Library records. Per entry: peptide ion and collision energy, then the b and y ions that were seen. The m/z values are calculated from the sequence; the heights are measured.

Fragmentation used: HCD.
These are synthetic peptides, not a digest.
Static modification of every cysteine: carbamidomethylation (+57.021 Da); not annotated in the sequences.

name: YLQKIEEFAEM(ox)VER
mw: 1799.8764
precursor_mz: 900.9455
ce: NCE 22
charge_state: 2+
mz: [175.119, 277.155, 304.162, 403.230, 405.213, 533.308, 550.265, 646.392, 679.308, 698.842, 750.345, 762.872, 775.435, 819.414, 897.413, 904.477, 1026.456, 1051.546, 1122.583, 1155.499, 1251.626, 1268.583, 1396.678, 1398.661, 1497.729, 1524.736, 1626.772]
intensity: [213, 149, 85, 106, 404, 340, 149, 809, 234, 362, 255, 787, 298, 149, 468, 319, 362, 170, 106, 1000, 128, 596, 255, 43, 64, 43, 64]
assignment: ["y1", "b2", "y2", "y3", "b3", "b4", "y4", "b5", "y5", "y11 2+", "y6", "y12 2+", "b6", "y13 2+", "y7", "b7", "y8", "b8", "b9", "y9", "b10", "y10", "y11", "b11", "b12", "y12", "b13"]

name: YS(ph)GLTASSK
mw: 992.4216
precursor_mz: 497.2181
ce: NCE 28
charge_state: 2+
mz: [147.113, 234.145, 303.676, 321.177, 331.069, 388.090, 392.214, 493.262, 501.174, 606.346, 663.367, 830.366]
intensity: [130, 200, 30, 420, 310, 50, 410, 1000, 40, 310, 950, 560]
assignment: ["y1", "y2", "y6 2+", "y3", "b2", "b3", "y4", "y5", "b4", "y6", "y7", "y8"]

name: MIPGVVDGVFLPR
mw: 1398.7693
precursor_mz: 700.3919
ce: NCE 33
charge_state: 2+
mz: [175.119, 245.132, 272.172, 385.256, 532.324, 578.330, 631.393, 634.872, 688.414, 803.441, 902.509, 1001.578, 1058.599, 1155.652]
intensity: [20, 80, 140, 60, 160, 1000, 50, 10, 470, 520, 500, 110, 220, 410]
assignment: ["y1", "b2", "y2", "y3", "y4", "y11 2+", "y5", "y12 2+", "y6", "y7", "y8", "y9", "y10", "y11"]

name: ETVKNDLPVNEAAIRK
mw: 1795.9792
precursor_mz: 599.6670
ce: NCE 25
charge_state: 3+
mz: [147.113, 231.098, 244.171, 279.690, 303.214, 344.211, 401.233, 416.298, 449.237, 487.335, 499.293, 555.835, 558.372, 572.304, 613.349, 620.314, 687.415, 734.418, 783.952, 800.415, 801.458, 834.476, 900.526, 996.536, 997.579]
intensity: [80, 130, 30, 70, 60, 50, 350, 110, 40, 320, 770, 360, 460, 60, 820, 70, 340, 1000, 460, 190, 790, 70, 140, 70, 200]
assignment: ["y1", "b2", "y4 2+", "y5 2+", "y2", "y6 2+", "y7 2+", "y3", "b8 2+", "y4", "y9 2+", "y10 2+", "y5", "b5", "y11 2+", "b11 2+", "y6", "y13 2+", "y14 2+", "b7", "y7", "y15 2+", "y8", "b9", "y9"]

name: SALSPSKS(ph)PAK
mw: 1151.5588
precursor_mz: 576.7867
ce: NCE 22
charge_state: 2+
mz: [147.113, 159.076, 272.160, 315.203, 359.193, 397.694, 441.210, 482.201, 497.752, 533.271, 671.372, 697.328, 794.381, 838.371, 881.413, 994.497, 1006.461]
intensity: [120, 130, 320, 290, 460, 160, 460, 50, 490, 70, 90, 40, 1000, 130, 410, 100, 140]
assignment: ["y1", "b2", "b3", "y3", "b4", "y7 2+", "y8 2+", "y4", "y9 2+", "y10 2+", "b7", "y6", "y7", "b8", "y8", "y9", "b10"]

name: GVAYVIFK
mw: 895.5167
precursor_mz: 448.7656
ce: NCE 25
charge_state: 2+
mz: [147.113, 157.097, 228.134, 294.181, 370.721, 391.198, 407.265, 506.334, 669.397, 740.434]
intensity: [40, 380, 80, 130, 20, 10, 100, 140, 230, 1000]
assignment: ["y1", "b2", "b3", "y2", "y6 2+", "b4", "y3", "y4", "y5", "y6"]

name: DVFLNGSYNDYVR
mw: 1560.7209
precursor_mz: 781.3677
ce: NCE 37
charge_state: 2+
mz: [175.119, 215.103, 274.187, 362.171, 415.196, 437.251, 475.255, 552.278, 666.321, 829.384, 916.416, 973.437, 1087.480, 1200.564, 1347.633]
intensity: [390, 1000, 100, 370, 10, 610, 20, 110, 180, 250, 190, 590, 890, 300, 90]
assignment: ["y1", "b2", "y2", "b3", "y6 2+", "y3", "b4", "y4", "y5", "y6", "y7", "y8", "y9", "y10", "y11"]

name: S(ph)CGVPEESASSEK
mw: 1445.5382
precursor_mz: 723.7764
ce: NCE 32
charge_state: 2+
mz: [147.113, 328.036, 363.187, 385.058, 450.219, 482.217, 484.126, 521.257, 531.751, 608.289, 737.331, 866.374, 963.427, 1062.495, 1119.516]
intensity: [10, 80, 20, 130, 50, 110, 30, 30, 10, 50, 60, 30, 1000, 90, 50]
assignment: ["y1", "b2", "y3", "b3", "y4", "y9 2+", "b4", "y5", "y10 2+", "y6", "y7", "y8", "y9", "y10", "y11"]

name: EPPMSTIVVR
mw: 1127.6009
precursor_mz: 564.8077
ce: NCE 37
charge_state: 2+
mz: [175.119, 227.103, 274.187, 373.256, 451.760, 486.340, 500.286, 587.388, 674.420, 805.460, 902.513]
intensity: [300, 30, 70, 140, 80, 110, 90, 210, 680, 370, 1000]
assignment: ["y1", "b2", "y2", "y3", "y8 2+", "y4", "y9 2+", "y5", "y6", "y7", "y8"]

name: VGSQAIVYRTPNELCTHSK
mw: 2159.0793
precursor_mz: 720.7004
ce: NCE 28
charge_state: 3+
mz: [147.113, 157.097, 234.145, 244.129, 372.188, 443.225, 538.298, 543.256, 556.309, 632.282, 671.830, 745.366, 753.362, 802.896, 859.438, 894.957, 895.449, 958.986, 1002.502, 1031.013, 1085.504]
intensity: [60, 100, 60, 60, 70, 150, 60, 20, 90, 30, 160, 60, 430, 1000, 920, 830, 770, 150, 120, 330, 60]
assignment: ["y1", "b2", "y2", "b3", "b4", "b5", "b10 2+", "y9 2+", "b6", "y5", "y11 2+", "y6", "y12 2+", "y13 2+", "y14 2+", "y15 2+", "b16 2+", "y16 2+", "y17 2+", "y18 2+", "y9"]

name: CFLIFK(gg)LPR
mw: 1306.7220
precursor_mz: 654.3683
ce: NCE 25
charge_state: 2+
mz: [175.119, 272.172, 308.106, 385.256, 387.735, 421.190, 444.277, 500.819, 534.274, 627.394, 681.343, 774.462, 887.546, 923.481, 1000.630, 1036.565]
intensity: [20, 230, 520, 150, 20, 750, 30, 50, 220, 280, 60, 1000, 660, 90, 550, 110]
assignment: ["y1", "y2", "b2", "y3", "y5 2+", "b3", "y6 2+", "y7 2+", "b4", "y4", "b5", "y5", "y6", "b6", "y7", "b7"]

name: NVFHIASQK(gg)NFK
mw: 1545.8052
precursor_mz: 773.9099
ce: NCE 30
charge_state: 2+
mz: [147.113, 214.119, 294.181, 361.187, 408.224, 498.246, 593.820, 611.330, 667.354, 682.367, 716.888, 778.421, 865.453, 936.490, 1049.574, 1186.633, 1253.639, 1333.701]
intensity: [70, 240, 100, 140, 100, 490, 470, 280, 660, 200, 110, 80, 300, 1000, 620, 360, 70, 140]
assignment: ["y1", "b2", "y2", "b3", "y3", "b4", "y9 2+", "b5", "y10 2+", "b6", "y11 2+", "y5", "y6", "y7", "y8", "y9", "b10", "y10"]